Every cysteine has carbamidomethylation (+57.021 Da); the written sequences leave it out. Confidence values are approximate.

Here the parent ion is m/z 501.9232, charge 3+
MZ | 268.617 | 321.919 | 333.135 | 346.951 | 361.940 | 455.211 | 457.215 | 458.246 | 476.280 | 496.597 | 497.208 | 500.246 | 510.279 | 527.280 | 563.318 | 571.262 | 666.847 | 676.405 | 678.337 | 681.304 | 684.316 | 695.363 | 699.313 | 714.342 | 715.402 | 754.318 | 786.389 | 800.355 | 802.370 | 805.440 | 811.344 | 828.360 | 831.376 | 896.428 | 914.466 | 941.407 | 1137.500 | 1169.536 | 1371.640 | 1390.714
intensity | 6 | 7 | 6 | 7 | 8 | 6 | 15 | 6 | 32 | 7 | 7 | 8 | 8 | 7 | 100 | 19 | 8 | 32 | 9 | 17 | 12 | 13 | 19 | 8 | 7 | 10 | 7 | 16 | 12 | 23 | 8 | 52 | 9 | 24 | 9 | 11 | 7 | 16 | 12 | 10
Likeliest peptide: GGGNREQEISTISR
Probability: 99%
Mods: none
Molecular formula: C59H102N22O24
Error: +2.7 ppm
Bonds covered: 7 of 13
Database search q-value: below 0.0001
Assigned peaks: 457.215: int(GNRE), 458.246: y8-18^2, 476.280: y4, 563.318: y5, 571.262: b6, 666.847: y11^2, 676.405: y6, 681.304: b7-18, 695.363: y12^2, 699.313: b7, 805.440: y7, 811.344: b8-17, 828.360: b8

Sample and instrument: Sample species: Flavobacterium johnsoniae. The protease here was trypsin. The spectra were recorded on timsTOF Pro.